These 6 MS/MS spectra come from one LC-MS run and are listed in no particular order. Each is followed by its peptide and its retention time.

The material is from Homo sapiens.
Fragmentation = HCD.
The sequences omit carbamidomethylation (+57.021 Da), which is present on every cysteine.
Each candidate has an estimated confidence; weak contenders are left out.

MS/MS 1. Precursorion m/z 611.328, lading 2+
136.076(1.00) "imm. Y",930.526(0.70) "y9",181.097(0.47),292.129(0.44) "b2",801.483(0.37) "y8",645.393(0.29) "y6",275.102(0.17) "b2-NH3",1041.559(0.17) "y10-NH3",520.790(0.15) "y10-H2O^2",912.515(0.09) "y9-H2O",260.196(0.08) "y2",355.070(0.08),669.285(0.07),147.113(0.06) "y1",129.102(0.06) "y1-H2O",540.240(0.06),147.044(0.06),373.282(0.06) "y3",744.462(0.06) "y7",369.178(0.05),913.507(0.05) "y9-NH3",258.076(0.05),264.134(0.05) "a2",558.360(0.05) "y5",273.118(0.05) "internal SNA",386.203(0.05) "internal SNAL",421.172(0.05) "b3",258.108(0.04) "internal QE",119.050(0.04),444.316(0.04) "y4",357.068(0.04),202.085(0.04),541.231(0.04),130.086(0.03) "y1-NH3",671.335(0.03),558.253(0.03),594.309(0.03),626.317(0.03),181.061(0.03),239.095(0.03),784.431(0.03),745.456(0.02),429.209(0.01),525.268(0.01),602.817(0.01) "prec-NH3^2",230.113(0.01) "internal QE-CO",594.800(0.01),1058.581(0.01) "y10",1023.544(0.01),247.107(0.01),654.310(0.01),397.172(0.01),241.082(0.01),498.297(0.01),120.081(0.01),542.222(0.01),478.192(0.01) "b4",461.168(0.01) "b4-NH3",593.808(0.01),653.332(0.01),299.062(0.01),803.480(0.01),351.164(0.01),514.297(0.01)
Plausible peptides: {"YQEGVSNALLK": "almost certain"}
tR = 31.1 min

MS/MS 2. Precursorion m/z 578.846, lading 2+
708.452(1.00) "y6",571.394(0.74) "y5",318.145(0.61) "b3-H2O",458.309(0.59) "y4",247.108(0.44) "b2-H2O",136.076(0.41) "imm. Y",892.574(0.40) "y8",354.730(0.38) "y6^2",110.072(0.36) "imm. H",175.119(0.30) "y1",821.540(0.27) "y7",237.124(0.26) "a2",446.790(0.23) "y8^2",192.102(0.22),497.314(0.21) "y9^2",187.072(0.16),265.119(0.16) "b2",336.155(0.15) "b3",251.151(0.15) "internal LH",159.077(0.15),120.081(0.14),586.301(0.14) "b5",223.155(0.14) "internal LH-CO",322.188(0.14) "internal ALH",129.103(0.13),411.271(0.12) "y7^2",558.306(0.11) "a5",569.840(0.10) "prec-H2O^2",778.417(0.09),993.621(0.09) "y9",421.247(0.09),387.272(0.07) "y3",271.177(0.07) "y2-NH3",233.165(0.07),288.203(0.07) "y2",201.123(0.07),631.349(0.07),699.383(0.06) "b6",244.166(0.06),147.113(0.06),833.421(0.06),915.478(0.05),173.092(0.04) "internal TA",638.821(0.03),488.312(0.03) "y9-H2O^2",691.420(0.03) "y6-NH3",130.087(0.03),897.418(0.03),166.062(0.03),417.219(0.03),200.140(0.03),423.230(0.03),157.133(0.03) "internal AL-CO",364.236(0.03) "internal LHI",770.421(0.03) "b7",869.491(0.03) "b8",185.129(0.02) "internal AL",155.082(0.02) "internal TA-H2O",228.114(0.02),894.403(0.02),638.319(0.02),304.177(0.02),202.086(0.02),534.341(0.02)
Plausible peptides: {"YTALHIAVLR": "almost certain"}
tR = 38.4 min

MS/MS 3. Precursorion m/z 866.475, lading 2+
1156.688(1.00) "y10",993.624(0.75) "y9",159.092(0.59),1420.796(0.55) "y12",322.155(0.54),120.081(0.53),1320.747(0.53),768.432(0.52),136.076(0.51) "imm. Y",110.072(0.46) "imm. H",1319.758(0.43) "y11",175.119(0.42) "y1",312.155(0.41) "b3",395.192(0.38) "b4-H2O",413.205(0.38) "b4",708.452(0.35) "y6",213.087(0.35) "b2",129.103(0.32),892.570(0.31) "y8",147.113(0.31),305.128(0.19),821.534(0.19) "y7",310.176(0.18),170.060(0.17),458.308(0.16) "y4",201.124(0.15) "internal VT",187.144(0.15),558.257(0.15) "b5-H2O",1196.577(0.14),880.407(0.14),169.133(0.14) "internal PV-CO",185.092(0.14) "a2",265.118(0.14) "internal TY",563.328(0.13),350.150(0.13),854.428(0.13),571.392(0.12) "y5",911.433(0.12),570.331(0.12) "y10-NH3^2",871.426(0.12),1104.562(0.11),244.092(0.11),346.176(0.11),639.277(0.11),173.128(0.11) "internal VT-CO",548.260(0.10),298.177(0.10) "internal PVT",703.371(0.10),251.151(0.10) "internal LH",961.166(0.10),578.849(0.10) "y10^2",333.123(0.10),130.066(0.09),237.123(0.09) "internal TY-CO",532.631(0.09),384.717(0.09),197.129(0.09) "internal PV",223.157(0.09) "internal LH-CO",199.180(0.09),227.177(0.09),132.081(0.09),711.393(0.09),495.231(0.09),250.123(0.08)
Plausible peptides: {"DPVTYYTALHIAVLR": "almost certain"}
tR = 58.1 min

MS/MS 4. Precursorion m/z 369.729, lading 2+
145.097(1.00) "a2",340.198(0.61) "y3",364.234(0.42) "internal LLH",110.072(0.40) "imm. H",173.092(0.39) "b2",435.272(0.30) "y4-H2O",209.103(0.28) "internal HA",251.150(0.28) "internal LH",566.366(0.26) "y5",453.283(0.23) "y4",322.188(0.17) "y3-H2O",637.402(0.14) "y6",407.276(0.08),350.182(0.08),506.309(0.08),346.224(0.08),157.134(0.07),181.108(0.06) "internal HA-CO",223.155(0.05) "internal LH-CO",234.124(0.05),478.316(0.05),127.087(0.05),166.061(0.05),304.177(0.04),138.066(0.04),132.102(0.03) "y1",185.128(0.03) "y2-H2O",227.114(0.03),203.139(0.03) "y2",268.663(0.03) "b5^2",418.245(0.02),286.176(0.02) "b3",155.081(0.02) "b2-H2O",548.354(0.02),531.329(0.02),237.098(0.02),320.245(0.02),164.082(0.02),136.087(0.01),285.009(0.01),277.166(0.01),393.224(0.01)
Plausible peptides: {"TALLHAL": "almost certain"}
tR = 36.0 min

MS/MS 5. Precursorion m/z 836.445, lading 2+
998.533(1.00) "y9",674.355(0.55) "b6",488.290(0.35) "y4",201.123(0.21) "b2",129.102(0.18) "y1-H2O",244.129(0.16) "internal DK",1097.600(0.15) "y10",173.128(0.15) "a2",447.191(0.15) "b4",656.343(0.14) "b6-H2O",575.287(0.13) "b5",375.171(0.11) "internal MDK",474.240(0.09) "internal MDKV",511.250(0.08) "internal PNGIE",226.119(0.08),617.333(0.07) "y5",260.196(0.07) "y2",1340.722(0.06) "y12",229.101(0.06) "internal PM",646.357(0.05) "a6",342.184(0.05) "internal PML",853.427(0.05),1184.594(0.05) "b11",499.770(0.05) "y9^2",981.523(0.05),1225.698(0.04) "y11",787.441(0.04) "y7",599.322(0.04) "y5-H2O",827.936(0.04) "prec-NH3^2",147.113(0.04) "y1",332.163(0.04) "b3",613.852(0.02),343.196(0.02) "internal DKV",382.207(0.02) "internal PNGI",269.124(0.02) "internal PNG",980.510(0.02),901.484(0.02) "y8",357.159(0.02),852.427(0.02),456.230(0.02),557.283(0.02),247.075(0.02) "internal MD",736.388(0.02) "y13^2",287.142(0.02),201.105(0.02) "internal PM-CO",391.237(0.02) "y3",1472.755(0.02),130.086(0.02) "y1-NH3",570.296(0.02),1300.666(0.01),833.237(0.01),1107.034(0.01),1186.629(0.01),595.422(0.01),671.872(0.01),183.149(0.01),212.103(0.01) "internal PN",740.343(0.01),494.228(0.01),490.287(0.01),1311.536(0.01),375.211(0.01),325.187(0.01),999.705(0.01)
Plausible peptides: {"SLMDKVPNGIEPMLK": "almost certain"}
tR = 46.0 min

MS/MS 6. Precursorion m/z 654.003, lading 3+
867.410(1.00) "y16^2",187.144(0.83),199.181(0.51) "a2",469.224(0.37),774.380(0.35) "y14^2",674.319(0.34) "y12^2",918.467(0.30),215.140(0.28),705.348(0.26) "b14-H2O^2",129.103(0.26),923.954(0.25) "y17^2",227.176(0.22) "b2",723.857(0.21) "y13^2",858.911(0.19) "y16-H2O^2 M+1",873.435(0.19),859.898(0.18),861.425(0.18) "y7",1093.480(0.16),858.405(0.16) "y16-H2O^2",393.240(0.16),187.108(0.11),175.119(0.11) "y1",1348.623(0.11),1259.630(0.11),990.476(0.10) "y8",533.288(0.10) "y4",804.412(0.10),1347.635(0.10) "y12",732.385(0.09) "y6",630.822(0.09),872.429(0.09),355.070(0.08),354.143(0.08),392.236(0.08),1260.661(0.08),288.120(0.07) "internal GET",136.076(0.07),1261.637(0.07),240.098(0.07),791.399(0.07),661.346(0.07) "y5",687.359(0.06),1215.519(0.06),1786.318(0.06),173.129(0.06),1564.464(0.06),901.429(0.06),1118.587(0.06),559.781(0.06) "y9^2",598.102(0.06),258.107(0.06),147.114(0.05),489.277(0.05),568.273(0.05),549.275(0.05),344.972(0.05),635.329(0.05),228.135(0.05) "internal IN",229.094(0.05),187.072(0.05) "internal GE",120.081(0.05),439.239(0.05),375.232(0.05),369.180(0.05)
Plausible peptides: {"LLGETVGGDKEEAQMINR": "highly likely"}
tR = 33.5 min